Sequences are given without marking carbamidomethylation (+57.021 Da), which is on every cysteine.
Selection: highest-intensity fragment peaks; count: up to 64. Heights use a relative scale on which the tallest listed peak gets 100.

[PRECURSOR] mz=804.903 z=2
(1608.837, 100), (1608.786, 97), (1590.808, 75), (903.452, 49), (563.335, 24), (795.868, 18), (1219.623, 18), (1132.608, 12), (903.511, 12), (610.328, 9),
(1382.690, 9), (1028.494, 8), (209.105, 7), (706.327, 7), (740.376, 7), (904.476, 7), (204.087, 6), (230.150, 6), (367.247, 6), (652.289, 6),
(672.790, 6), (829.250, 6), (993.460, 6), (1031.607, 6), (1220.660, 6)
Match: EPYSTKPQDFQIR
Match probability: 0.99
Formula: C72H109N19O23
Calculated monoisotopic mass: 1607.7944 Da
Protein match: C2 domain-containing protein (T265_03596, A0A074ZR69)
Assignments: y4 = 563.335, y10++ = 610.328, b11-H2O++ = 652.289, b6 = 706.327, y12++ = 740.376, prec-H2O++ = 795.868, y7 = 903.452, b9-H2O = 1028.494, y9 = 1132.608, y10 = 1219.623, y11 = 1382.690, prec = 1608.786

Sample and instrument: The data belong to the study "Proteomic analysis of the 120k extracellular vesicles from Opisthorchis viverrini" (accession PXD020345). The material is from Opisthorchis viverrini. The study characterises the proteome of purified 120k extracellular vesicles secreted by adult Opisthorchis viverrini liver flukes. The vesicles were split by sequential extraction into surface peptides released by trypsin shaving, intravesicular cargo proteins and membrane proteins. Cargo and membrane proteins were each run on a gel and cut into five slices. Conditions of this sample: material: 120k extracellular vesicles from adult worm excretory/secretory products; medium: RPMI 1640 with 1% glucose; extract: intravesicular cargo proteins (sonication release); fraction: gel slice 2. Peptides were produced with trypsin as the protease. Recorded on TripleTOF 6600.